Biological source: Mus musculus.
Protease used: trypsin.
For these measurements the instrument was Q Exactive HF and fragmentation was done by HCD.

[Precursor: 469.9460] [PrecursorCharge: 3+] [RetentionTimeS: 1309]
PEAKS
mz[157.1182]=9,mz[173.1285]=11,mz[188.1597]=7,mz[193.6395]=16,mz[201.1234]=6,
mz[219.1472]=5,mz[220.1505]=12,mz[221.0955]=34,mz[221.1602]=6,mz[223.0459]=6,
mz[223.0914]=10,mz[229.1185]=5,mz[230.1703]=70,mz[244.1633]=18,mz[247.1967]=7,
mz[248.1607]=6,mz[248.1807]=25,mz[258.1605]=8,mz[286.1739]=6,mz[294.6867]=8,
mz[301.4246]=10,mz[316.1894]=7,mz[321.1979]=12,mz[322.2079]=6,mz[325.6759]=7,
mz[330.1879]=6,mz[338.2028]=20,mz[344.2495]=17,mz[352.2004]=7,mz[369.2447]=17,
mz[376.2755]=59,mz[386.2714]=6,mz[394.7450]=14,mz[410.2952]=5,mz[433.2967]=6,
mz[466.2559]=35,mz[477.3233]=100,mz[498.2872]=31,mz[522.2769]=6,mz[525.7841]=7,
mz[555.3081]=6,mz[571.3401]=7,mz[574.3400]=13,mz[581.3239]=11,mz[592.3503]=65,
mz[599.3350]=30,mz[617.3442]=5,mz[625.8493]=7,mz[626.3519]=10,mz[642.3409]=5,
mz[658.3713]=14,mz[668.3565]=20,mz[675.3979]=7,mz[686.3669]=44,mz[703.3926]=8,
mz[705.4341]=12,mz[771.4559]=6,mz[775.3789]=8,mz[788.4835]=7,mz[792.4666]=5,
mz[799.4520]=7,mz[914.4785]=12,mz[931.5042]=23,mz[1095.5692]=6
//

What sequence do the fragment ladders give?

Precursor m/z 469.9460 at 3+ works out to 1406.816 Da neutral mass.

y ions read from the C-terminal end; the starting point is water plus a proton (19.018):
y1 376.2755: +357.2577 = K(+229.16)
y2 477.3233: +101.0478 = T
y3 592.3503: +115.0270 = D
y4 705.4341: +113.0838 = L/I
y5 792.4666: +87.0325 = S
End of the y ladder to MH+: 615.36 = a gap of unknown composition

b ladder, read from the N-terminal end, beginning with a proton (1.007):
b1 386.2714: +385.2641 = R with the terminal +229.16
b? 703.3926: +317.1212 = a gap that may be M + W (this step gives no order)
b? 931.5042: +228.1116 = a gap that may be D + L/I, or E + V, or M + P (this step gives no order)
MH+ less water exceeds the last b ion by 458.31, corresponding to a gap that may be K(+229.16) + T (this step gives no order)

b 386.2714 plus y 792.4666 differs from the neutral mass plus two protons by 230.09 = a gap that may be E + T, or M + V (this step gives no order)

Combined: [TMT6plex]-R(230.09 Da)SLDTK[TMT6plex]. These steps give only the mass of each gap. Each L may be isoleucine.

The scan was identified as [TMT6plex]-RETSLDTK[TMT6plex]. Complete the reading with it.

230.09 Da is ET, whose residues add up to 230.090.
The whole peptide comes to 1406.813 Da, against 1406.816 measured.

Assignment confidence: 99%
Peak assignments: 173.1285 -> int. SL-CO, 193.6395 -> b_1²⁺, 201.1234 -> int. SL, 229.1185 -> int. LD, 230.1703 -> whole tag, 258.1605 -> b_2²⁺, 352.2004 -> b_4²⁺, 376.2755 -> y_1, 386.2714 -> b_1, 466.2559 -> b_6²⁺, 477.3233 -> y_2, 498.2872 -> b_2-NH3, 574.3400 -> y_3-H2O, 592.3503 -> y_3, 599.3350 -> b_3-NH3, 675.3979 -> a_4, 686.3669 -> b_4-NH3, 703.3926 -> b_4, 705.4341 -> y_4, 792.4666 -> y_5, 799.4520 -> b_5-NH3, 914.4785 -> b_6-NH3, 931.5042 -> b_6